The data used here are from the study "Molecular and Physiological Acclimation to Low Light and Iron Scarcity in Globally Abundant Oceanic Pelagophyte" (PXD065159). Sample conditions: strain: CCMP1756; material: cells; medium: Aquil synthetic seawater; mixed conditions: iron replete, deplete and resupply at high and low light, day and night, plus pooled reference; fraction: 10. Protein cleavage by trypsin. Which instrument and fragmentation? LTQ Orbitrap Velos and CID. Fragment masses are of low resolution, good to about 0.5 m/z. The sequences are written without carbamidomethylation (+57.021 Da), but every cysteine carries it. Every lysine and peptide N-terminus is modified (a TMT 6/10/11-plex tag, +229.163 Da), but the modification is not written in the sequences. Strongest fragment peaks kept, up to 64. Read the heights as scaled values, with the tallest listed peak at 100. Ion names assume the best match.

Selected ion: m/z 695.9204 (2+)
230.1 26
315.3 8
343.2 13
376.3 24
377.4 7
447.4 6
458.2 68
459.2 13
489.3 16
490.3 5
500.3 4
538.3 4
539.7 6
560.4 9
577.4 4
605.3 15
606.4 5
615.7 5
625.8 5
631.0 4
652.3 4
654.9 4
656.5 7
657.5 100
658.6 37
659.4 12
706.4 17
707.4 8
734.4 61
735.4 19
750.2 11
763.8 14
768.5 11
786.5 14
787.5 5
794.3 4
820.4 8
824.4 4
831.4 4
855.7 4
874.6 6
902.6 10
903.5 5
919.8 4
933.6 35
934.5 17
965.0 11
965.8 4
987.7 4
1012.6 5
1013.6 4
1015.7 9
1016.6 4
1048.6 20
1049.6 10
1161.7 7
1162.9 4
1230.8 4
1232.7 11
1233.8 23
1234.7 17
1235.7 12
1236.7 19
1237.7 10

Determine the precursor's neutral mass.
M = (m/z − 1.00728) × 2 = 1389.826 Da.

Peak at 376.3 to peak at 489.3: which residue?
The distance between the peaks is 113.0, which fits the residue mass of leucine or isoleucine (L/I), 113.1.

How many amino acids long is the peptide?
Residue count: 8.

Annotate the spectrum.
- y4, 657.5
- b2, 458.2
- b4, 734.4
- y4 iso1, 658.6
- y6, 933.6
- y1, 376.3
- y7, 1048.6
- b4 iso1, 735.4
- a4, 706.4
- y6 iso1, 934.5
- y2, 489.3
- b3, 605.3
- y5, 786.5
- b2 iso1, 459.2
- b1, 343.2
- y5-18, 768.5
- b6, 902.6
- y7 iso1, 1049.6
- b7, 1015.7
- y3, 560.4
- a1, 315.3
- y1 iso1, 377.4
- a6, 874.6
- b3 iso1, 606.4
- y5 iso1, 787.5
- b6 iso1, 903.5
- y2 iso1, 490.3
- a3, 577.4
- a7, 987.7
- b5, 831.4
- b7 iso1, 1016.6

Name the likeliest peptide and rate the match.
IDFEPALK
Confidence in the match: 99%
Could also be: none found